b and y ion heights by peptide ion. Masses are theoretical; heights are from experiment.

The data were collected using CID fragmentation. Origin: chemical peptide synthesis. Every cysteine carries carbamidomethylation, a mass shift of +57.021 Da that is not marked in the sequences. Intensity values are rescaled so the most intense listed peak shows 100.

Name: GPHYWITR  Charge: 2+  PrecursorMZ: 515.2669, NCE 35
175.12 2 y1+
276.17 3 y2+
292.14 5 b3+
389.25 4 y3+
438.23 100 y6++
455.20 4 b4+
486.76 5 y7++
575.33 17 y4+
641.28 2 b5+
738.39 21 y5+
754.37 2 b6+
855.41 2 b7+
875.45 6 y6+

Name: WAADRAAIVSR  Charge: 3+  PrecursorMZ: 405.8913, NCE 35
175.12 2 y1+
181.11 4 y3++
237.66 14 y4++
258.12 18 b2+
262.15 12 y2+
273.17 3 y5++
329.16 2 b3+
336.17 1 b6++
361.22 47 y3+
371.69 6 b7++
386.74 6 y7++
428.23 4 b8++
444.19 16 b4+
474.30 32 y4+
479.78 100 y9++
515.29 85 y10++
545.34 8 y5+
616.38 1 y6+
742.36 1 b7+

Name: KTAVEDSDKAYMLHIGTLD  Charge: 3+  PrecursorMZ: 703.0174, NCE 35
230.15 1 b2+
247.13 4 y2+
400.26 4 b4+
405.20 2 y4+
487.74 2 b9++
518.28 9 y5+
523.26 9 b10++
529.30 3 b5+
531.77 3 y9++
567.29 3 y10++
604.79 5 b11++
631.33 10 y11++
644.33 18 b6+
655.34 15 y6+
670.31 7 b12++
688.85 3 y12++
726.86 9 b13++
731.36 6 b7+
732.36 20 y13++
768.43 12 y7+
789.88 8 y14++
795.39 29 b14++
846.38 17 b8+
851.93 24 b15++
854.40 9 y15++
880.44 10 b16++
899.47 18 y8+
903.93 9 y16++
930.96 16 b17++
939.45 36 y17++
974.48 8 b9+
987.50 13 b18++
989.97 100 y18++
1045.52 2 b10+
1062.53 22 y9+
1133.57 10 y10+

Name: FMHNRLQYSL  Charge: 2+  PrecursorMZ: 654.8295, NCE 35
219.13 3 y2+
279.12 2 b2+
382.20 12 y3+
416.18 9 b3+
464.23 33 b7++
510.26 4 y4+
515.78 93 y8++
530.22 5 b4+
545.77 100 b8++
581.30 8 y9++
589.28 74 b9++
623.34 4 y5+
686.32 7 b5+
779.44 7 y6+
799.40 15 b6+
893.48 18 y7+
927.46 42 b7+
1030.54 11 y8+
1090.53 6 b8+

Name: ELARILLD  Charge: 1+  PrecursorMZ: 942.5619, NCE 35
470.27 10 b4+
583.36 4 b5+
629.40 3 y5+
696.44 14 b6+
700.44 9 y6+
809.52 100 b7+
813.52 29 y7+

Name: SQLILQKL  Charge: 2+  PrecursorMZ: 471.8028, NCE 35
216.10 65 b2+
260.20 33 y2+
329.18 49 b3+
364.26 2 y6++
388.26 28 y3+
406.26 58 b7++
428.29 98 y7++
442.27 55 b4+
501.34 59 y4+
555.35 27 b5+
614.42 54 y5+
683.41 41 b6+
727.51 100 y6+
811.50 28 b7+

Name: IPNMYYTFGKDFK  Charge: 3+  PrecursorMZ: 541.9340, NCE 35
211.14 2 b2+
294.18 42 y2+
371.20 1 y6++
421.72 1 y7++
456.23 1 b4+
503.26 1 y8++
584.79 4 y9++
594.32 3 y5+
619.29 2 b5+
650.31 5 y10++
665.81 86 b11++
707.33 29 y11++
741.39 2 y6+
755.86 100 y12++
782.35 2 b6+
883.40 1 b7+

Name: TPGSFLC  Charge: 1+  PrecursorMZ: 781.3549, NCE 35
292.13 20 y2+
343.16 13 b4+
439.20 13 y3+
490.23 47 b5+
526.23 7 y4+
583.25 13 y5+
603.31 100 b6+
680.31 36 y6+